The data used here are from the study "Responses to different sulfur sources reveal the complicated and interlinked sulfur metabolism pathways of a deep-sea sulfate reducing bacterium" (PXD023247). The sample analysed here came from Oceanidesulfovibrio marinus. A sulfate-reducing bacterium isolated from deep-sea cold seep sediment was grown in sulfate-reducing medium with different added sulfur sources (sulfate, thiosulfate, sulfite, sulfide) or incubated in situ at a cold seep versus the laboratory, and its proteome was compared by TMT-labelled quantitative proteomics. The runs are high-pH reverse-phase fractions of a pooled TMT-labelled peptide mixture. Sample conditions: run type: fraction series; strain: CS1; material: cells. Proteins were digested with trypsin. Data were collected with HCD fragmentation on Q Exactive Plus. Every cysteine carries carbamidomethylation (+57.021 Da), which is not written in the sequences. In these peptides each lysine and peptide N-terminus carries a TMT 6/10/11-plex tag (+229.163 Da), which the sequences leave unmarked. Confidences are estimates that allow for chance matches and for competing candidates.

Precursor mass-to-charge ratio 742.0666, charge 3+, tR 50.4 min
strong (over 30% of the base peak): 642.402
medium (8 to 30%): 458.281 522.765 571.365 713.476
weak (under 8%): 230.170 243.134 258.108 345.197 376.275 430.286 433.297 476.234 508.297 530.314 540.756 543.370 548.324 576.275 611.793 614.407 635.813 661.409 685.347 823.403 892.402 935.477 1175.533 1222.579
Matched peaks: 433.297 is y2; 230.170 is whole tag; 548.324 is y3; 661.409 is y4; 376.275 is y1; 530.314 is y3-H2O; 823.403 is b5; 1222.579 is b9
First choice: SFETEQEAALEVLN[+0.9840]GK
Estimated probability: 0.90
Alternatives: nothing close
PTMs: deamidation on N14
Formula: C92[13C]8H160N20[15N]2O34
Precursor error: +4.6 ppm
Bonds covered: 6 of 15
From protein: Amino acid ABC transporter substrate-binding protein (DQK91_19230, A0A6P1ZBH2)
Protein's organism: Oceanidesulfovibrio marinus
Neutral mass: 2223.178 Da
Order not fixed by the main ion series: S1-E5, Q6-A9, L10-V12